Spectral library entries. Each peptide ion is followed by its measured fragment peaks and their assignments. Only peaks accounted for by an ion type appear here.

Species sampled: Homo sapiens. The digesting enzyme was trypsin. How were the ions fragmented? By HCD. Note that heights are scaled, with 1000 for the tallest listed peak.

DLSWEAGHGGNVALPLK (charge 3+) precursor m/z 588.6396
201.123[1000] <a2>
357.248[411] <y3>
229.118[248] <b2>
147.112[232] <y1>
768.401[214] <y15^2>
157.133[166] <int. AL-CO>
129.102[154] <y1-H2O>
159.091[152] <Imm-W>
632.347[110] <y13^2 M+1>
185.129[99] <int. AL>
631.841[89] <y13^2>
274.117[89] <int. SW>
567.326[88] <y12^2>
130.086[86] <y1-NH3>
246.123[84] <int. SW-CO>
868.516[82] <y9>
183.149[80] <int. LP-CO>
211.143[69] <int. LP>
724.883[68] <y14^2>
143.117[66] <int. VA-CO>
503.293[65] <y10^2>
623.337[65] <y13-NH3^2>
171.112[63] <int. VA>
622.836[61] <y13-H2O^2>
110.071[55] <Imm-H>
531.802[51] <y11^2>
759.404[31] <y15-H2O^2>
316.151[29] <b3>
ID confidence: secure

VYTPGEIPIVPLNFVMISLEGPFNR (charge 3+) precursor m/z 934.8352
590.304[1000] <y5>
919.462[545] <y8>
719.345[502] <y6>
325.187[400] <int. PLN>
1163.585[345] <y10>
533.282[336] <y4>
760.387[310] <b7>
120.081[307] <Imm-F>
832.433[304] <y7>
211.144[276] <int. IP>
397.208[272] <int. PGEI>
1032.545[250] <y9>
1069.590[225] <b10>
263.139[218] <b2>
284.125[198] <int. PGE>
175.119[182] <y1>
183.149[180] <int. IP-CO>
742.379[170] <b7-H2O>
571.322[159] <int. PLNFV>
310.212[147] <int. PIV>
901.447[138] <y8-H2O>
472.258[136] <int. PLNF>
136.076[128] <Imm-Y>
364.187[123] <b3>
235.145[122] <a2>
228.134[119] <int. LN>
1262.659[106] <y11>
702.363[91] <int. PLNFVM>
201.123[87] <int. IS>
200.139[77] <int. LN-CO>
647.304[76] <b6>
ID confidence: secure

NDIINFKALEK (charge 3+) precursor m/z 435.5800
129.103[1000] <y1-H2O>
849.492[957] <y7>
460.283[947] <y4>
147.114[891] <y1>
230.078[884] <b2>
202.084[658] <a2>
735.446[525] <y6>
120.082[506] <Imm-F>
130.087[456] <y1-NH3>
588.377[395] <y5>
212.068[376] <b2-H2O>
343.164[361] <b3>
276.157[226] <y2>
258.147[188] <y2-H2O>
389.242[147] <y3>
832.468[118] <y7-NH3>
213.053[118] <b2-NH3>
ID confidence: secure